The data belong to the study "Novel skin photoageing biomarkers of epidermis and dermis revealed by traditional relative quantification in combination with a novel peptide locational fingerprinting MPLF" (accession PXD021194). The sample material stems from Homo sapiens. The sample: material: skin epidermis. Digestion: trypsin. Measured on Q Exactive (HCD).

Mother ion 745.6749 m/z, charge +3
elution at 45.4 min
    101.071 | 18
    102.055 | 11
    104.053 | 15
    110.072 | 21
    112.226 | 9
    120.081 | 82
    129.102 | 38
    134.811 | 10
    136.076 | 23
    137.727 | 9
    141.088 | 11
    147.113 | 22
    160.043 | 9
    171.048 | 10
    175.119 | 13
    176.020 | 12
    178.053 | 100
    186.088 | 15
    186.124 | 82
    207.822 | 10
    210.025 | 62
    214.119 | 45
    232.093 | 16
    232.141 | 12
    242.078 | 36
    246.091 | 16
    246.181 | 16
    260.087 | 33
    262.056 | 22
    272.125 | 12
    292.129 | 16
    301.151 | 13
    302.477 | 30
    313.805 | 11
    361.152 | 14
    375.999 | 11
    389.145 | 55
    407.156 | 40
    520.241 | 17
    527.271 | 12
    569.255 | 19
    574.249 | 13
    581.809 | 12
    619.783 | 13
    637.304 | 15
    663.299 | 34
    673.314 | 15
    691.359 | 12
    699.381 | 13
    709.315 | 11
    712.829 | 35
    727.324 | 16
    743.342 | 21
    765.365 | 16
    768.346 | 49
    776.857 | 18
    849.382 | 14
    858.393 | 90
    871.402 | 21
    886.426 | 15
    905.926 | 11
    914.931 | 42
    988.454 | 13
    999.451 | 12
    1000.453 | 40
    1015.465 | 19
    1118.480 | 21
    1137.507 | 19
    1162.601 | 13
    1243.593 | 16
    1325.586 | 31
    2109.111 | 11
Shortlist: {"[+27.9949]-SGSFIYQVSTHEQSESAHGR": "possible", "[+27.9949]-SGSFLYQVSTHEQSESAHGR": "possible"}
The sequence fits with Ile and with Leu.
Neutral mass: 2234.003 Da
Fragment annotation for the leading candidate: 101.071 is immonium Q, 102.055 is immonium E, 110.072 is immonium H, 120.081 is immonium F, 136.076 is immonium Y, 175.119 is y1, 232.093 is a3, 232.141 is y2, 242.078 is b3-H2O, 260.087 is b3, 292.129 is internal-YQ, 389.145 is b4-H2O, 407.156 is b4, 520.241 is b5, 527.271 is y5, 569.255 is y10++, 619.783 is y11++, 663.299 is y12++, 712.829 is y13++, 743.342 is y7, 768.346 is y14-NH3++, 776.857 is y14++, 849.382 is y15-H2O++, 858.393 is y15++, 871.402 is y8, 905.926 is y16-H2O++, 914.931 is y16++, 1000.453 is y9, 1137.507 is y10, 1325.586 is y12